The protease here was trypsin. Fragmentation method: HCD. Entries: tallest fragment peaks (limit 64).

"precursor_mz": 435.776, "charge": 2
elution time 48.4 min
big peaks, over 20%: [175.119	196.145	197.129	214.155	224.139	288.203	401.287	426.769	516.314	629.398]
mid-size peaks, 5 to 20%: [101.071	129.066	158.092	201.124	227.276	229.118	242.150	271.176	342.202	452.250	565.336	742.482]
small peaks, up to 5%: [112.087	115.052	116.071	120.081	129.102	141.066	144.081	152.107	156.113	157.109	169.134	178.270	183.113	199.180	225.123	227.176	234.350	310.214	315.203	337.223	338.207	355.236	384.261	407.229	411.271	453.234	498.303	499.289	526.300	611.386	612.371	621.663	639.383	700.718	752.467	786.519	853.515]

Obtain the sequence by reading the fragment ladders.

The precursor has m/z 435.776 and charge 2+, which gives a neutral mass of 869.537 Da.

y ladder (C-terminus first), start = water + proton (19.018):
y1 175.119: +156.101 = R
y2 288.203: +113.084 = L/I
y3 401.287: +113.084 = L/I
y4 516.314: +115.027 = D
y5 629.398: +113.084 = L/I
y6 742.482: +113.084 = L/I
What remains between the final y ion and the whole peptide (MH+)? 128.06 = Q

In the b series, reading runs from the N-terminus and begins at a proton (1.007):
b2 242.150: +241.143 = tentatively L/I + Q, order unknown
b3 355.236: +113.086 = L/I

The sequence assigned to this spectrum is QLLDILR, and its computed mass is 869.533 Da. The ladders do not distinguish L from I.

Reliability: 0.95
Labelled peaks:
629.398,y5
516.314,y4
401.287,y3
426.769,precursor-H2O(2+)
175.119,y1
214.155,a2
224.139,b2-H2O
288.203,y2
742.482,y6
271.176,y2-NH3
452.250,b4-H2O
229.118,int(LD)
101.071,a1
201.124,int(LD-CO)
342.202,int(LLD)
565.336,b5-H2O
242.150,b2
158.092,y1-NH3
338.207,b3-NH3
499.289,y4-NH3
337.223,b3-H2O
612.371,y5-NH3
225.123,b2-NH3
227.176,int(LL)
453.234,b4-NH3
498.303,y4-H2O
199.180,int(LL-CO)
611.386,y5-H2O
384.261,y3-NH3
355.236,b3
315.203,y5(2+)
157.109,y1-H2O
112.087,imm. R-NH3